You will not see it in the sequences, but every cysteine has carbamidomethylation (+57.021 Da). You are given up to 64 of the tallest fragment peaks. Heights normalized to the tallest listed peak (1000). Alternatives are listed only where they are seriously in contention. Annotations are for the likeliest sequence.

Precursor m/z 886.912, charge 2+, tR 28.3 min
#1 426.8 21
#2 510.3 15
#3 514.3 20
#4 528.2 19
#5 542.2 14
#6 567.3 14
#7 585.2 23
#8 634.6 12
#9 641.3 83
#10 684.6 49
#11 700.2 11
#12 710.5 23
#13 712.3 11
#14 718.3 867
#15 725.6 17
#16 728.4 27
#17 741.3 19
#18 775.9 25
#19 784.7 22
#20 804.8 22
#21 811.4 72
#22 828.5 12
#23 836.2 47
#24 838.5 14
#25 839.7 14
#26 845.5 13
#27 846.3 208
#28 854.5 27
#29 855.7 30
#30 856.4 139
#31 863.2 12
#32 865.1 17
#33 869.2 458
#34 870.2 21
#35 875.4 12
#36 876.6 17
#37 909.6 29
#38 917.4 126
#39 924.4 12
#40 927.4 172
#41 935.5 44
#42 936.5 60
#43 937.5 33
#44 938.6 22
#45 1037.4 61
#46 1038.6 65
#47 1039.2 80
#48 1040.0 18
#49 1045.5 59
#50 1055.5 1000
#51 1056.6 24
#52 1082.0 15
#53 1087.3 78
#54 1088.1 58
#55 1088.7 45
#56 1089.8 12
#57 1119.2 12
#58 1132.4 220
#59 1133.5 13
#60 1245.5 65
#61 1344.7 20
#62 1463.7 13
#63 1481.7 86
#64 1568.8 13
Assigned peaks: 718.3 = y_7 | 846.3 = y_8 | 917.4 = y_9 | 1045.5 = y_10 | 1132.4 = y_11 | 1245.5 = y_12 | 641.3 = b_6 | 728.4 = b_7 | 856.4 = b_8 | 927.4 = b_9 | 1055.5 = b_10 | 1481.7 = b_14 | 710.5 = b_7-H2O | 909.6 = b_9-H2O | 1037.4 = b_10-H2O | 1038.6 = b_10-NH3 | 1463.7 = b_14-H2O | 1056.6 = b_10 M+1 | 1133.5 = y_11 M+1
Match: VEAEVLSQAQPDDVSAD
P(correct): 99%
Mods: none
Intensity explained: 67%
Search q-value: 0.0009
Organism: Mycobacterium tuberculosis
Residues the ladder does not order: V1-V5, P11-V14, S15-D17

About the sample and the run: Derived from Mycobacterium tuberculosis variant bovis BCG. Experimental condition: strain: BCG; material: membrane vesicles; extract: SDS-PAGE in-gel tryptic digest. The proteins were cleaved with trypsin. Recorded on LTQ Orbitrap Velos Pro. Fragments were measured at unit resolution, so match them within 0.5 m/z.